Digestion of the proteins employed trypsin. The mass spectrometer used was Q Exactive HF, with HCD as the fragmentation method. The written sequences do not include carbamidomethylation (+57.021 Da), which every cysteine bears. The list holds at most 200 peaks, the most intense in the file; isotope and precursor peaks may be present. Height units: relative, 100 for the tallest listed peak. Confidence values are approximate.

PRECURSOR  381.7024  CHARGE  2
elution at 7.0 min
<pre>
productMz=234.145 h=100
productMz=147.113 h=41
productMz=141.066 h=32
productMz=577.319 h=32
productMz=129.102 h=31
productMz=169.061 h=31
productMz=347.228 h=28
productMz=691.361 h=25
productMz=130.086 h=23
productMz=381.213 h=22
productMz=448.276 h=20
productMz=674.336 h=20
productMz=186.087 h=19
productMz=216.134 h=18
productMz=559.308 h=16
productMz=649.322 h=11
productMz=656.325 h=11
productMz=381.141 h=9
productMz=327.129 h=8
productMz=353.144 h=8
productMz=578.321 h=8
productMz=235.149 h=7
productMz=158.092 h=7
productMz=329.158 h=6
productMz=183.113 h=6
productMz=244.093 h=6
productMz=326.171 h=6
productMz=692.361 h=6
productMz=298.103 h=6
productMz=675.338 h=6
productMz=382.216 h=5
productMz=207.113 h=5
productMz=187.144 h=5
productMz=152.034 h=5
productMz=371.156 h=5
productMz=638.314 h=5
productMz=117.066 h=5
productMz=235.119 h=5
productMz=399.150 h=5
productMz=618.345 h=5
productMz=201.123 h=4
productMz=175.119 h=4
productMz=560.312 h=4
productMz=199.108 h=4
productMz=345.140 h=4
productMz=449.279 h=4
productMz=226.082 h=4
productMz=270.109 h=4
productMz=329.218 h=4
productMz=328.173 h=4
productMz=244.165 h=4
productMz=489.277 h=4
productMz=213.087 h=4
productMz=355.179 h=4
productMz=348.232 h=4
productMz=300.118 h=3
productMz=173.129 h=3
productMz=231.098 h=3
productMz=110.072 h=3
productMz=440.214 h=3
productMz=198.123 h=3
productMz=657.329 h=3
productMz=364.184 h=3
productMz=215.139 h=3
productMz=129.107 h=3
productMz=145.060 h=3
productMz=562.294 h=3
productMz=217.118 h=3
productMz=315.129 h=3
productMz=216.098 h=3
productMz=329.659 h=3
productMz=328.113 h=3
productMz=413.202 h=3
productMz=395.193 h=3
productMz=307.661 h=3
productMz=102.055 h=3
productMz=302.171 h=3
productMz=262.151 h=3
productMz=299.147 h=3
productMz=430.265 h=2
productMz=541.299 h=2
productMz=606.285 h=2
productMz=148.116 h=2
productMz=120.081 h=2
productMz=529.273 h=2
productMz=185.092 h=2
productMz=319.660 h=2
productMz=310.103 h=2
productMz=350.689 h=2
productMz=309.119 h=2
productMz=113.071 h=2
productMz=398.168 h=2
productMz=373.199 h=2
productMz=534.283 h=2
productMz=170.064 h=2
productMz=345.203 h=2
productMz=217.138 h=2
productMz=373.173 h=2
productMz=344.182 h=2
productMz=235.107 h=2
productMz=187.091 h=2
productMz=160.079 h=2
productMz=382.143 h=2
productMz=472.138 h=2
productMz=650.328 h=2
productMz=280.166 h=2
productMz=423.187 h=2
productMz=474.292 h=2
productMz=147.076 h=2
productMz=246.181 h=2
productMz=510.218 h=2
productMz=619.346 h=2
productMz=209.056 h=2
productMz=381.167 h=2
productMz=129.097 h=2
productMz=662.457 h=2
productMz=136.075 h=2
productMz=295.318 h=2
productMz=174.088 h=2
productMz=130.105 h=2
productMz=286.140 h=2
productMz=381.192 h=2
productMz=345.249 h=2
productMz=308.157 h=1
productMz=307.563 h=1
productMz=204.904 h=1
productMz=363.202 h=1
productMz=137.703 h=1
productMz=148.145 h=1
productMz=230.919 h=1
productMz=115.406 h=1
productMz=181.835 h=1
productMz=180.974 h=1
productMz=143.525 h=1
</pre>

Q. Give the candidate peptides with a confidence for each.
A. ANETISK
How sure: 99%

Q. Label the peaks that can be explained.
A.
mz,ion
102.055,immonium E
129.102,y1-H2O+
130.086,y1-NH3+
130.105,y1-H2O+ 13C
147.113,y1+
148.116,y1+ 13C
158.092,a2+
169.061,b2-NH3+
170.064,b2-NH3+ 13C
173.129,IS-CO internal
183.113,IS-H2O internal
186.087,b2+
187.091,b2+ 13C
187.144,TI-CO internal
201.123,IS internal
213.087,ET-H2O internal
215.139,TI internal
216.098,NE-CO internal
216.134,y2-H2O+
217.118,y2-NH3+
217.138,y2-H2O+ 13C
226.082,NE-H2O internal
231.098,ET internal
234.145,y2+
235.149,y2+ 13C
244.093,NE internal
298.103,b3-NH3+
302.171,TIS internal
315.129,b3+
326.171,ETI-H2O internal
327.129,NET-H2O internal
329.218,y3-H2O+
344.182,ETI internal
345.140,NET internal
347.228,y3+
348.232,y3+ 13C
398.168,b4-H2O+
399.150,b4-NH3+
430.265,y4-H2O+
448.276,y4+
449.279,y4+ 13C
559.308,y5-H2O+
560.312,y5-H2O+ 13C
577.319,y5+
578.321,y5+ 13C
674.336,y6-NH3+
675.338,y6-NH3+ 13C
691.361,y6+
692.361,y6+ 13C

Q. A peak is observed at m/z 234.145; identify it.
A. Ion: y2+. m/z: 234.145. Corresponds to the last 2 residues (SK), charge 1+.

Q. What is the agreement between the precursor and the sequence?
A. Theory gives m/z 381.7032; the error is then -2.2 ppm.

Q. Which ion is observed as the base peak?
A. mz=234.145; ion=y2+; description=the last 2 residues (SK), charge 1+

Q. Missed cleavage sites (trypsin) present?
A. None were missed.